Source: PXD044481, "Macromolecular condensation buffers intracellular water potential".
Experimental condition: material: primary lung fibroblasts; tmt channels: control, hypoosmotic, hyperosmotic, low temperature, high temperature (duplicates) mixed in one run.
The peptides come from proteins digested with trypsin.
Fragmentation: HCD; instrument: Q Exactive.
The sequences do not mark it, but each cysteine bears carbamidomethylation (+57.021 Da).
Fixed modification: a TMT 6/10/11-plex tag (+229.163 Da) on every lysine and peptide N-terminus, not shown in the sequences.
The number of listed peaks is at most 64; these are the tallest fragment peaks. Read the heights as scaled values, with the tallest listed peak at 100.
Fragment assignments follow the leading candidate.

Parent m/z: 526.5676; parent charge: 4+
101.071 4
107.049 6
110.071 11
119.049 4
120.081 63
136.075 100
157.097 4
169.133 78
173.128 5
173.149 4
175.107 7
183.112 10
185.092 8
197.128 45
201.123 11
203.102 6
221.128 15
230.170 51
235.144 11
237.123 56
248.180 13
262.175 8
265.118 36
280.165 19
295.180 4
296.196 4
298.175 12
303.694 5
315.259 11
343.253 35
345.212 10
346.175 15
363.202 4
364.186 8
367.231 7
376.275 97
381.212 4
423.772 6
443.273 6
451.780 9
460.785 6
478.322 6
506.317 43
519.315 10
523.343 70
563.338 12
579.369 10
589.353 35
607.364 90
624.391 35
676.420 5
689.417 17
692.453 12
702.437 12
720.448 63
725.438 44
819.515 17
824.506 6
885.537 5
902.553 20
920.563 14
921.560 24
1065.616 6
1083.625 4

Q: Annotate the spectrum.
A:
  376.28 y1 +K
  523.34 y2 +F
  262.18 y2^2
  624.39 y3 +T
  725.44 y4 +T
  824.51 y5 +V
  921.56 y6 +P
  343.25 b1 +L
  506.32 b2 +Y
  607.36 b3 +T
  720.45 b4 +L
  819.52 b5 +V
  920.56 b6 +T
  1083.63 b7 +Y
  303.69 y3-H2O^2
  589.35 b3-H2O
  702.44 b4-H2O
  902.55 b6-H2O
  1065.62 b7-H2O
  315.26 a1
  478.32 a2
  579.37 a3
  692.45 a4
  169.13 int VP-CO
  173.13 int VT-CO
  175.11 int TT-CO
  183.11 int VT-H2O
  185.09 int TT-H2O
  197.13 int VP
  201.12 int VT
  203.10 int TT
  237.12 int YT-CO
  265.12 int YT
  280.17 int PVT-H2O
  296.20 int VPV
  298.18 int PVT
  346.18 int VTY-H2O
  364.19 int VTY
  120.08 F immonium
  136.08 Y immonium
  230.17 whole tag

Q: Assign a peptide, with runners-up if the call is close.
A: LYTLVTYVPVTTFK
Conf.: almost certain, 99%

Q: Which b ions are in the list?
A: b1, b2, b3, b4, b5, b6 and b7.

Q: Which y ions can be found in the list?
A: y1, y2, y3, y4, y5 and y6.

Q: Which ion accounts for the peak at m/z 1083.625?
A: At m/z 1083.625: b7, corresponding to the first 7 residues (LYTLVTY), charge 1+.

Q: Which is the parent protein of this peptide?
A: Large ribosomal subunit protein eL31 (Rpl31, P62900), residues 102 to 115.